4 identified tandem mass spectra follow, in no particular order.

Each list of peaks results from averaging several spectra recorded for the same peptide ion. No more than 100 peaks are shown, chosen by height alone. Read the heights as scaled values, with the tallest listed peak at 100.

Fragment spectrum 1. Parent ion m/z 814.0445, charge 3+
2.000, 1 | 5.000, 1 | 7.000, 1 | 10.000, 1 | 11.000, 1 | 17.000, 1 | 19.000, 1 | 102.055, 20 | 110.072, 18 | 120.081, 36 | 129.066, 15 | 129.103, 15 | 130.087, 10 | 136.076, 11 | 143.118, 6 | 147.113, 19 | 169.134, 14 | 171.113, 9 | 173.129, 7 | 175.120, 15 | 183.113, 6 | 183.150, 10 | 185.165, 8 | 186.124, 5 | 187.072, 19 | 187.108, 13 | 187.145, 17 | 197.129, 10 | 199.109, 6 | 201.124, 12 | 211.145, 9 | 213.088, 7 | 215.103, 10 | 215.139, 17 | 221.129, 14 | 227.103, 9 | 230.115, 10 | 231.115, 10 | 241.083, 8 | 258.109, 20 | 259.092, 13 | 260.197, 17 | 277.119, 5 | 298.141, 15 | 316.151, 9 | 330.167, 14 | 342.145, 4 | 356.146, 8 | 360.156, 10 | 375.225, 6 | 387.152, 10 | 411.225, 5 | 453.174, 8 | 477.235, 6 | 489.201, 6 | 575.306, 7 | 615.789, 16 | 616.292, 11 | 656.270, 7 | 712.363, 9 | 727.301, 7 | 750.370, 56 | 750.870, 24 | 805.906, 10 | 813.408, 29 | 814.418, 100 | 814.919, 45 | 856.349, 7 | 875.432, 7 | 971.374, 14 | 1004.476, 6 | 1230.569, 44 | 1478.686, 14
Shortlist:
* AGEEFTIDVTFPEEYHAEN(deam)LK: 0.99
Fragment ions:
147.11 → y1
260.20 → y2
375.23 → y3
575.31 → y5
712.36 → y6
875.43 → y7
1004.48 → y8
1230.57 → y10
615.79 → y10²⁺
1478.69 → y12
129.07 → b2
258.11 → b3
387.15 → b4
129.10 → y1-H2O
130.09 → y1-NH3
230.12 → a3
298.14 → internal DVT-H2O
316.15 → internal DVT
330.17 → internal TID
356.15 → internal PEE
453.17 → internal HAEN(deam)
477.24 → internal FTID
656.27 → internal PEEYH
727.30 → internal PEEYHA
102.06 → immonium E
110.07 → immonium H
120.08 → immonium F
136.08 → immonium Y
616.29 → y10²⁺+i

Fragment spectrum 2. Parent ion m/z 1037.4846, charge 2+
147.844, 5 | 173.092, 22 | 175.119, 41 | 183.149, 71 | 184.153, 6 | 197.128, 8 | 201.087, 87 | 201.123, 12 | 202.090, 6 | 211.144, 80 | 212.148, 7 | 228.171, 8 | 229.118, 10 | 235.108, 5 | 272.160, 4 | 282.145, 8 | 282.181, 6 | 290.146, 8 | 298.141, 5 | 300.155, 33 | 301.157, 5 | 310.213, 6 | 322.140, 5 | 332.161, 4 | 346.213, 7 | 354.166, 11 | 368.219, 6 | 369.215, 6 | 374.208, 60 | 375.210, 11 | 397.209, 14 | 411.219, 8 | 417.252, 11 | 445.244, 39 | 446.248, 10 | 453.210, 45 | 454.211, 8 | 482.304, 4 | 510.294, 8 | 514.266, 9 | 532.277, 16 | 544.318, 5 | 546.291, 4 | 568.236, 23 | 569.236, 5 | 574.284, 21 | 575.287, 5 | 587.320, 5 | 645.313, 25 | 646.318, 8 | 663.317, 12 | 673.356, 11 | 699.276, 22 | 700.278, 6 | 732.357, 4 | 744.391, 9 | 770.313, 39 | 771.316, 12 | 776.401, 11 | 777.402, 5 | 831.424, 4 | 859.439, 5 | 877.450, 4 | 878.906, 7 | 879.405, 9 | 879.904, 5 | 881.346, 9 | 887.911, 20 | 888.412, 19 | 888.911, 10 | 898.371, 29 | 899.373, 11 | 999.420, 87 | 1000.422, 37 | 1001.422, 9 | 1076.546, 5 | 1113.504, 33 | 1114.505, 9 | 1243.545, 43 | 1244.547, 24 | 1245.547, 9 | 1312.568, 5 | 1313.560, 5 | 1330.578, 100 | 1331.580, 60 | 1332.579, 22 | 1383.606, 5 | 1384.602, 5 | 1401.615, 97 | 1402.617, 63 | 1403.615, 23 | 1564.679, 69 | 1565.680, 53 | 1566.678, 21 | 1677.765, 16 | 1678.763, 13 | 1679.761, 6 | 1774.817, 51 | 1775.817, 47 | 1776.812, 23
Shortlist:
* AEVPLYASMLTQAMDYDR: 0.99
Fragment ions:
175.12 → y1
290.15 → y2
453.21 → y3
568.24 → y4
699.28 → y5
770.31 → y6
898.37 → y7
999.42 → y8
1243.55 → y10
1330.58 → y11
1401.62 → y12
1564.68 → y13
1677.77 → y14
1774.82 → y15
887.91 → y15²⁺
201.09 → b2
300.16 → b3
397.21 → b4
510.29 → b5
673.36 → b6
744.39 → b7
831.42 → b8
881.35 → y7-NH3
1312.57 → y11-H2O
1383.61 → y12-H2O
878.91 → y15-H2O²⁺
879.41 → y15-NH3²⁺
282.15 → b3-H2O
173.09 → a2
272.16 → a3
369.22 → a4
482.30 → a5
183.15 → internal PL-CO
197.13 → internal VP
201.12 → internal EV-CO
211.14 → internal PL
229.12 → internal EV
235.11 → internal YA
310.21 → internal VPL
322.14 → internal YAS
332.16 → internal SML
374.21 → internal PLY
445.24 → internal PLYA
532.28 → internal PLYAS
663.32 → internal PLYASM
184.15 → internal PL-CO+i
202.09 → b2+i
212.15 → internal PL+i
301.16 → b3+i
375.21 → internal PLY+i
446.25 → internal PLYA+i
454.21 → y3+i
569.24 → y4+i
700.28 → y5+i
771.32 → y6+i
879.90 → y15-NH3²⁺+i
888.41 → y15²⁺+i
888.91 → y15²⁺+2i
899.37 → y7+i
1000.42 → y8+i
1001.42 → y8+2i
1244.55 → y10+i
1245.55 → y10+2i
1313.56 → y11-H2O+i
1331.58 → y11+i
1332.58 → y11+2i
1384.60 → y12-H2O+i
1402.62 → y12+i
1403.62 → y12+2i
1565.68 → y13+i
1566.68 → y13+2i
1678.76 → y14+i
1679.76 → y14+2i
1775.82 → y15+i
1776.81 → y15+2i

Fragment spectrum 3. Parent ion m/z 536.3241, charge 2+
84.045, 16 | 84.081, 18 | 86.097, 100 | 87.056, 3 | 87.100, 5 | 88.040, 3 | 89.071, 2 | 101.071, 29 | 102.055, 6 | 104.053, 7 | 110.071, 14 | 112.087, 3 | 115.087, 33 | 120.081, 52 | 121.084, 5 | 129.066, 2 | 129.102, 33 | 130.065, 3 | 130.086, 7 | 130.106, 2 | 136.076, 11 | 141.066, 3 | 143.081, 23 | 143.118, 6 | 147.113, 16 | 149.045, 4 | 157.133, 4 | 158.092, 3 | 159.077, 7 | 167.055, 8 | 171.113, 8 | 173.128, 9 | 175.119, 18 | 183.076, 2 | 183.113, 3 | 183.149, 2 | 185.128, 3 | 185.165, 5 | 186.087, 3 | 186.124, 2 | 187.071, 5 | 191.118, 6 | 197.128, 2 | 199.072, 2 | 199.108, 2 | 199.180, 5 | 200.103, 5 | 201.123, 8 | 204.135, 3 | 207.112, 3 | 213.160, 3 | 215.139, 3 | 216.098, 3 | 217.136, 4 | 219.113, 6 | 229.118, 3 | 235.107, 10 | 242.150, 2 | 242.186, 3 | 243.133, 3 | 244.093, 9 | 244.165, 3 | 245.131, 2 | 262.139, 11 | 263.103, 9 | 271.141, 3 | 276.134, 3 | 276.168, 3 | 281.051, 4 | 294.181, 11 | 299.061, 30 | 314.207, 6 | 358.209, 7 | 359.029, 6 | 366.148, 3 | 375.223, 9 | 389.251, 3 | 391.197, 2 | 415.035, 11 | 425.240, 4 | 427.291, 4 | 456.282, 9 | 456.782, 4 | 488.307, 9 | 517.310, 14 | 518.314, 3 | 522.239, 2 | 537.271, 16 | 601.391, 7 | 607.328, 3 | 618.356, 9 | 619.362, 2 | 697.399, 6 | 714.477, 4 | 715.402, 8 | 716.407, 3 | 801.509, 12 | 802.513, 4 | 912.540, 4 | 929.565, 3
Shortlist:
* AAQSLLLIDK: 0.99
Fragment ions:
147.11 → y1
262.14 → y2
375.22 → y3
488.31 → y4
601.39 → y5
714.48 → y6
801.51 → y7
929.57 → y8
143.08 → b2
271.14 → b3
129.10 → y1-H2O
130.09 → y1-NH3
912.54 → y8-NH3
456.28 → y8-H2O²⁺
115.09 → a2
314.21 → internal SLL
427.29 → internal SLLL
84.05 → immonium Q-NH3
84.08 → immonium K-NH3
86.10 → immonium L/I
88.04 → immonium D
101.07 → immonium Q
87.10 → immonium L/I+i
130.11 → y1-H2O+i
456.78 → y8-H2O²⁺+i
802.51 → y7+i

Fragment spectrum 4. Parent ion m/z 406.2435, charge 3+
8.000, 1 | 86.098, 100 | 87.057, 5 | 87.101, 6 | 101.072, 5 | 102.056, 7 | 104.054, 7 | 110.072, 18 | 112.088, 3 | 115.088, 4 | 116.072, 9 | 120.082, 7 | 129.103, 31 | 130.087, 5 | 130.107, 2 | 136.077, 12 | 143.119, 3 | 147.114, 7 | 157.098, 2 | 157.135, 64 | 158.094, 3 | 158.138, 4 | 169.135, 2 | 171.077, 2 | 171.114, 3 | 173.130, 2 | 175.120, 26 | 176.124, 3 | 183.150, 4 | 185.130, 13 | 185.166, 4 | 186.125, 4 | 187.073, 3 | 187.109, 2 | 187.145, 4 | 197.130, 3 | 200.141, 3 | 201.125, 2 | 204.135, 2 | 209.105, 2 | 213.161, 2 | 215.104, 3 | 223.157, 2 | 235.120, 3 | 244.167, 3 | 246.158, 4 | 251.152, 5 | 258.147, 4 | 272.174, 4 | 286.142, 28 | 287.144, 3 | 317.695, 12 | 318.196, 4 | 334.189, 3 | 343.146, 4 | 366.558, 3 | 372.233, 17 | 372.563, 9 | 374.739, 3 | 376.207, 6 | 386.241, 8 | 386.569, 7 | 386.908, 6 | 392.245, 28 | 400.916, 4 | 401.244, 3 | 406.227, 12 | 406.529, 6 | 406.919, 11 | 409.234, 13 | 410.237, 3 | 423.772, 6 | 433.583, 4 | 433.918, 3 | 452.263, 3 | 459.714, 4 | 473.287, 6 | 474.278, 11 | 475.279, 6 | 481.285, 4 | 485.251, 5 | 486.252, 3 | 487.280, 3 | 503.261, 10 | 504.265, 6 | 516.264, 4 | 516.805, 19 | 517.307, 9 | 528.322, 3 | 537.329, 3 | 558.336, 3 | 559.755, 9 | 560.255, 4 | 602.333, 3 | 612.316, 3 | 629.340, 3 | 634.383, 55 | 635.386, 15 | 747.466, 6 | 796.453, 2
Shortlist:
* AIADVLPKPHR: 0.99
Fragment ions:
175.12 → y1
409.23 → y3
537.33 → y4
634.38 → y5
317.70 → y5²⁺
747.47 → y6
423.77 → y7²⁺
481.29 → y8²⁺
516.81 → y9²⁺
185.13 → b2
158.09 → y1-NH3
157.14 → a2
185.17 → internal VL-CO
187.07 → internal AD
187.11 → internal DV-CO
213.16 → internal VL
215.10 → internal DV
235.12 → internal PH
286.14 → internal ADV
86.10 → immonium L/I
110.07 → immonium H
112.09 → immonium R-NH3
87.10 → immonium L/I+i
158.14 → a2+i
176.12 → y1+i
287.14 → internal ADV+i
318.20 → y5²⁺+i
410.24 → y3+i
517.31 → y9²⁺+i
635.39 → y5+i

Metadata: The sample under study is from Escherichia coli. The fragmentation method was HCD.